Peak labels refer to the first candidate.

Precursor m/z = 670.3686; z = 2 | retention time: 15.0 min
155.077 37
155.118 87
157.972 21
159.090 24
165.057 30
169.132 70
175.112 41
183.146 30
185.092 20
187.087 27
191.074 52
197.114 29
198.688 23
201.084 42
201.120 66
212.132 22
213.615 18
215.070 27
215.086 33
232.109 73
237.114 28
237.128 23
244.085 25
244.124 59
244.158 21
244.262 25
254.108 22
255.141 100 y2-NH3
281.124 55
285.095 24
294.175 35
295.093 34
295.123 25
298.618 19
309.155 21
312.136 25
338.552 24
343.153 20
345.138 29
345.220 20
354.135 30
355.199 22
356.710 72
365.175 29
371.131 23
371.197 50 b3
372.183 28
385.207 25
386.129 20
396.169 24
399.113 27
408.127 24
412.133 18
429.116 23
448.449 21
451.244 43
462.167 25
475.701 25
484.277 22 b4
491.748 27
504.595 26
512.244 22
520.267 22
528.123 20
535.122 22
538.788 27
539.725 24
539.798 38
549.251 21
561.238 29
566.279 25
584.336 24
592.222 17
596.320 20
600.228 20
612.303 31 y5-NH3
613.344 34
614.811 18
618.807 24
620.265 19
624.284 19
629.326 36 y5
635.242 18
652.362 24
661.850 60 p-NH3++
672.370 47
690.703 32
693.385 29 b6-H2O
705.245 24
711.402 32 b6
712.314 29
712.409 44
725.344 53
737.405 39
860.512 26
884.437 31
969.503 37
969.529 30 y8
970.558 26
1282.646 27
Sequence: RVDLVQPPYPR
Match confidence: fairly high
Modifications: none
Calculated mass: 1338.7408 Da
Error: -13.6 ppm
Matched intensity: 13%
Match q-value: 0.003
Species: Gallus gallus
Order not shown by the fragments: R1-D3, V5-Q6, P7-R11

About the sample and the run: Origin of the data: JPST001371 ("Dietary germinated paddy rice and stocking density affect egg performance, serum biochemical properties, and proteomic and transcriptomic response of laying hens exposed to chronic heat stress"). Origin (species): Gallus gallus. Conditions of this sample: strain: Hy-line Brown; material: serum; heat stress: chronic cyclic 27-35 °C; method: nanoLC-MS/MS Q-TOF positive mode. The proteins were cleaved with trypsin.